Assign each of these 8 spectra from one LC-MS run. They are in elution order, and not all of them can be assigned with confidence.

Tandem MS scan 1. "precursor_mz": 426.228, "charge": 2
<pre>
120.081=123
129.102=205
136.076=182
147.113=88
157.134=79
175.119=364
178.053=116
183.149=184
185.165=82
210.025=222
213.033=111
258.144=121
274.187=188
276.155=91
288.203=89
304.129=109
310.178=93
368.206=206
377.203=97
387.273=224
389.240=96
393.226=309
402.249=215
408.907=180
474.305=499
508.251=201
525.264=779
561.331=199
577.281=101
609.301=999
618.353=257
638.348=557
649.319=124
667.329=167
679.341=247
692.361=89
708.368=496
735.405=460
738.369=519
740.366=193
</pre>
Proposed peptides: {"LAS[Formyl]YLEK": "85%", "something else": "15%"}
What each peak is:
y1-H2O: 129.102
imm Y: 136.076
y1: 147.113
a2: 157.134
y2-H2O: 258.144
y2: 276.155
y3: 389.240
y5-H2O: 649.319
y5: 667.329
y6: 738.369

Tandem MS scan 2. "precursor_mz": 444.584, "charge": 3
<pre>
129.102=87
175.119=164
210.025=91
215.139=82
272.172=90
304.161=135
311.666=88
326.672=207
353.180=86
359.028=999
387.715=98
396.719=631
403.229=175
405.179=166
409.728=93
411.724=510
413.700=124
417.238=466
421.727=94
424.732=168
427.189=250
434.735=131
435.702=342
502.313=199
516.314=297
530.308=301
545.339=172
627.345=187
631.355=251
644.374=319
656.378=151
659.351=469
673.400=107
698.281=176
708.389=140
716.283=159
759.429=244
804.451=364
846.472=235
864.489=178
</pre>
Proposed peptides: {"[Delta:H(2)C(2)]-RAYLEQKLER": "65%", "something else": "35%"}
What each peak is:
y1: 175.119
y2: 304.161
a4: 502.313
b4: 530.308
y4: 545.339
a5: 631.355
y5-NH3: 656.378
b5: 659.351
y5: 673.400

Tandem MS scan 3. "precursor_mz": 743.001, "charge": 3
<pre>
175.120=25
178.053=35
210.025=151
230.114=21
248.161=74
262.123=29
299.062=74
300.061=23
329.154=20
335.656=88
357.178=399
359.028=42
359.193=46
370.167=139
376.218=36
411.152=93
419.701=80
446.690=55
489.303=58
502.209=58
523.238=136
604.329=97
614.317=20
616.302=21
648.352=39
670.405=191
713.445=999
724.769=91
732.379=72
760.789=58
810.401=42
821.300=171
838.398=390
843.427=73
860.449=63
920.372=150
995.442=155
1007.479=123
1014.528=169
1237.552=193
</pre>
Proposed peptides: {"RGDGHFC[Trioxidation]VTQAM[Oxidation]QQDLQTK": "90%"}
What each peak is:
y2: 248.161
b5 2+: 262.123
b3: 329.154
b6 2+: 335.656
internal QDL: 357.178
y3-NH3: 359.193
y3: 376.218
b7 2+: 411.152
y4: 489.303
b9-H2O 2+: 502.209
b5: 523.238
y5: 604.329
y6: 732.379
b7: 821.300
y7-NH3: 843.427
y7: 860.449
b8: 920.372
y8: 1007.479
y9-CH4SO: 1014.528

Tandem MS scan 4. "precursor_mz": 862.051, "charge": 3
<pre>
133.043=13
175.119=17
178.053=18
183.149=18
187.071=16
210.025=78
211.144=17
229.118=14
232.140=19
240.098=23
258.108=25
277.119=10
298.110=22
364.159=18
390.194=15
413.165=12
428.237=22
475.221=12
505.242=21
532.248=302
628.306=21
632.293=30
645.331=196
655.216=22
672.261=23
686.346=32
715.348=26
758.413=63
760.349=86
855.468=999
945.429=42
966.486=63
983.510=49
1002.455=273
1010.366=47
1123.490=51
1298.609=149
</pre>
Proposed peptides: {"EGAPEGEGDNAGAEGEEQPLLGGGEGR as its M+2 isotope": "85%", "something else": "15%"}
What each peak is:
y1: 175.119
internal PL-CO: 183.149
b2: 187.071
internal PL: 211.144
y2: 232.140
b3-H2O: 240.098
b3: 258.108
internal PEGE: 413.165
y9 2+: 428.237
y5: 475.221
y6: 532.248
y7-NH3: 628.306
y7: 645.331
y8: 758.413
y9: 855.468
y10-NH3: 966.486
b11-NH3: 1010.366

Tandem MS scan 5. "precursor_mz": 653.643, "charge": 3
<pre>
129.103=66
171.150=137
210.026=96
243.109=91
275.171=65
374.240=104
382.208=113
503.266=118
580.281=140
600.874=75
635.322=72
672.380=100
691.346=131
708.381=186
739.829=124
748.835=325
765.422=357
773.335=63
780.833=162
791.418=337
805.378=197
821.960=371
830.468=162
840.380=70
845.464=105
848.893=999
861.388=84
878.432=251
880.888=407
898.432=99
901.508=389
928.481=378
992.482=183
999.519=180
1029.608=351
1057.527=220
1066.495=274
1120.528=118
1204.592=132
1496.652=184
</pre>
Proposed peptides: {"VVSIEM[Dioxidation]FEHM[Oxidation]KNYQR": "40%", "something else": "60%"}
What each peak is:
a2: 171.150
y4: 580.281
b6: 691.346
y5: 708.381
y11-CH4SO 2+: 748.835
y11 2+: 780.833
y6-CH4SO: 791.418
y13-CH4SO 2+: 848.893
y13 2+: 880.888
y7-CH4SO: 928.481
y7: 992.482
y8-CH4SO: 1057.527
y9-CH4SO: 1204.592

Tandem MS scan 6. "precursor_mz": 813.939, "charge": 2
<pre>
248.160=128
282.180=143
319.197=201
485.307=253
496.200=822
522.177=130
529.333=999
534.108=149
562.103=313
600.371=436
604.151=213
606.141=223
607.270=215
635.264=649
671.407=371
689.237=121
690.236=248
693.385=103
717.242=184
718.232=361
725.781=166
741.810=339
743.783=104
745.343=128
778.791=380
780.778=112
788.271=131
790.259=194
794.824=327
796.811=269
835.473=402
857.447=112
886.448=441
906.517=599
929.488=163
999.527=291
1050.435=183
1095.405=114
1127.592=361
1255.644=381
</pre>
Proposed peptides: {"GSLLQQIAQQQQQR as its M+1 isotope": "75%", "something else": "25%"}
What each peak is:
y7: 886.448
y8: 999.527
y9: 1127.592
y10: 1255.644

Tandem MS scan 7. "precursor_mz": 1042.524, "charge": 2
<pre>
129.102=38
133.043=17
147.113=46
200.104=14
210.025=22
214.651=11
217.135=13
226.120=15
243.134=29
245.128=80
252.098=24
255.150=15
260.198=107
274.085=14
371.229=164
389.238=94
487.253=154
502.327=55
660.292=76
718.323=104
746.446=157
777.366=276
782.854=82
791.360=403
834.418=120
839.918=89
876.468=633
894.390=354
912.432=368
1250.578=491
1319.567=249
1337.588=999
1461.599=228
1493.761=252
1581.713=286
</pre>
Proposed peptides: {"TDDKRYDLENSPFIELK as its M+1 isotope": "99%"}
What each peak is:
y1-H2O: 129.102
y1: 147.113
internal PF-CO: 217.135
internal LE: 243.134
internal PF: 245.128
y2: 260.198
y3-H2O: 371.229
y3: 389.238
internal PFIE: 487.253
y4: 502.327
b11-H2O 2+: 660.292
y6: 746.446
b13-NH3 2+: 782.854
b13 2+: 791.360
y14 2+: 876.468
b7: 894.390
b15 2+: 912.432
b10: 1250.578
b11-H2O: 1319.567
b11: 1337.588
b13: 1581.713

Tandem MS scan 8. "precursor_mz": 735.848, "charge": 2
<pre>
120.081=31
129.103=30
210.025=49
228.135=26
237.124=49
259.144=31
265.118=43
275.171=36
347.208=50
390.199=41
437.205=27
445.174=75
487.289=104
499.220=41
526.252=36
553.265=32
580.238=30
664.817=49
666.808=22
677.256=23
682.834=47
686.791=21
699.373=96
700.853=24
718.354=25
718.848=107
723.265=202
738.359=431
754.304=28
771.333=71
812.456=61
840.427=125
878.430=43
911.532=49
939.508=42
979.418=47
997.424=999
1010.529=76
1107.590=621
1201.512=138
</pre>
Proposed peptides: {"VGLGFPEW[Dioxidation]YDAGK": "90%"}
What each peak is:
imm F: 120.081
a2: 129.103
internal GLG: 228.135
y3: 275.171
y4: 390.199
internal PEW[Dioxidation]: 445.174
y8 2+: 499.220
y5: 553.265
internal PEW[Dioxidation]YD: 723.265
y6-NH3: 754.304
y6: 771.333
y8-H2O: 979.418
y8: 997.424
y10: 1201.512

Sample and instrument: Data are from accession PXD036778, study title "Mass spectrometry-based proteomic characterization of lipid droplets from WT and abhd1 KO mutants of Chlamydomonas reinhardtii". Taxon: Chlamydomonas reinhardtii. Lipid droplets were isolated from nitrogen-starved Chlamydomonas reinhardtii wild type and two abhd1 insertional knockout mutants. Label-free proteomics compares the LD protein composition between the mutants and wild type, with three replicates each. Lipid droplets isolated by sucrose gradient flotation from French-press lysed N-starved cells, detergent and salt washed, trypsin digested, nanoLC-MS/MS on Q Exactive HF, label-free. Sample conditions: material: isolated lipid droplets; treatment: nitrogen starvation; genotype: abhd1-1 knockout. Proteolysis: trypsin. The data come from Q Exactive HF.